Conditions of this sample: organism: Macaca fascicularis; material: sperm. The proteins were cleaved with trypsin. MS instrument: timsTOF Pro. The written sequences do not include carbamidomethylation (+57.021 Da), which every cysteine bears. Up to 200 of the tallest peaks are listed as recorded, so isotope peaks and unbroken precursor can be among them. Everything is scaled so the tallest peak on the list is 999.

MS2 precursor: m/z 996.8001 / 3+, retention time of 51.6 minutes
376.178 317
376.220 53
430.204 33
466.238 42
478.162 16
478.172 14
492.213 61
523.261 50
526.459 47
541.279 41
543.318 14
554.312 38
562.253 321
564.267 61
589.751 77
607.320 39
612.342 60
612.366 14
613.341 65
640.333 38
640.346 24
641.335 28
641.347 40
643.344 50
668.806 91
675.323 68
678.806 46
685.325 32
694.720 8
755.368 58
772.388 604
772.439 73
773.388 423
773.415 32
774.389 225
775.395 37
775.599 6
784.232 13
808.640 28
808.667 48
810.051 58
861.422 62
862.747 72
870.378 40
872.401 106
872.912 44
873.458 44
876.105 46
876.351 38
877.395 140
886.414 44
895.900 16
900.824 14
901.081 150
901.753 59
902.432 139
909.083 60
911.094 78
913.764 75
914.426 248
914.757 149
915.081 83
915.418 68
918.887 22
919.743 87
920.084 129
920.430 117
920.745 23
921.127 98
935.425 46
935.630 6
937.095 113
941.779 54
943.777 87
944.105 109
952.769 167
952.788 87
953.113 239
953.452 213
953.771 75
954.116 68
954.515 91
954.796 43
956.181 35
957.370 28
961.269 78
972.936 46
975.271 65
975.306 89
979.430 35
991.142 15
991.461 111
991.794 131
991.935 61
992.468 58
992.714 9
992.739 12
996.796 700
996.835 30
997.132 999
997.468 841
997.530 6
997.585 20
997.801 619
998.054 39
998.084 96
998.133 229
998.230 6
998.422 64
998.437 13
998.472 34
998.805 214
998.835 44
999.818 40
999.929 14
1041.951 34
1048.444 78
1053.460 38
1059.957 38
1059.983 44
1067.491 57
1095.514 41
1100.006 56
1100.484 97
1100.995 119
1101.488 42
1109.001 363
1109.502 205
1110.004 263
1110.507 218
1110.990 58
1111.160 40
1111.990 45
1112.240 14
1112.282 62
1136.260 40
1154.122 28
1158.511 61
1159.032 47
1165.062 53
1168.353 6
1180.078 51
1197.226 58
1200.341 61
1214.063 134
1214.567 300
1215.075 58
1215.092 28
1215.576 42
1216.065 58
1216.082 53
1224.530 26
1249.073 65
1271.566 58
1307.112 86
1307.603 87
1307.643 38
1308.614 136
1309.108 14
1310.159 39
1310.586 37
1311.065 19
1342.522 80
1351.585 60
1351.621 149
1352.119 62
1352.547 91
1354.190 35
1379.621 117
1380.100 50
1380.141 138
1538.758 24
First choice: LGVHSTSCHGWIIGEHGDSSVPLWSGVN, probability 60%
Precursor neutral mass: 2987.378 Da
Fragment assignments:
ion	m/z
y(4)	376.18
y(5)	562.25
y(7)	772.39
b(9)	979.43
b(16)^2	886.41
b(21)^2	1109.00
b(23)^2	1214.06
b(24)^2	1307.11
y(7)-NH3	755.37
y(13)-H2O^2	668.81
y(25)-NH3^2	1351.59
b(16)-H2O^2	877.40
b(21)-H2O^2	1100.01
parent^3	996.80
WSGV internal	430.20
PLWSGV internal	640.33
PLWSGV internal+i	641.34
y(7)+i	773.39
y(7)+2i	774.39
y(7)+3i	775.40
parent^3+i	997.13
parent^3+2i	997.47
parent^3+3i	997.80
b(21)^2+i	1109.50
b(21)^2+2i	1110.00
b(21)^2+3i	1110.51
b(23)^2+i	1214.57
b(23)^2+2i	1215.08
b(23)^2+3i	1215.58
b(24)^2+i	1307.60